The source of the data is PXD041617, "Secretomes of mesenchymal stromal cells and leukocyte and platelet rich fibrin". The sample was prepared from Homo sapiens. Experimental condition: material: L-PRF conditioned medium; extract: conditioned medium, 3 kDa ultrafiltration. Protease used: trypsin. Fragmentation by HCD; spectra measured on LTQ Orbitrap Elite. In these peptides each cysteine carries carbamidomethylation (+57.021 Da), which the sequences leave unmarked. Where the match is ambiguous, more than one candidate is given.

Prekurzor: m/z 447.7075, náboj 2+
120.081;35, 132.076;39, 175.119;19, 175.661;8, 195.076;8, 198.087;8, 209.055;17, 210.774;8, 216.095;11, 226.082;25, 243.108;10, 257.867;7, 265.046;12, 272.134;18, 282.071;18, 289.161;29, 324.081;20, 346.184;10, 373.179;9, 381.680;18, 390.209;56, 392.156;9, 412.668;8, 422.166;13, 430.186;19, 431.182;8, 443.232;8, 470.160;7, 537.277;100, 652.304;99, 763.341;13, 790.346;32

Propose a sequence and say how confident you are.
NQDFTNR (prob. 0.99)

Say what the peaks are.
120.081 F immonium
175.119 y1
198.087 internal TN-H2O
216.095 internal TN
226.082 b2-NH3
243.108 b2
272.134 y2-NH3
289.161 y2
373.179 y3-NH3
381.680 y6-H2O++
390.209 y3
537.277 y4
652.304 y5
763.341 y6-NH3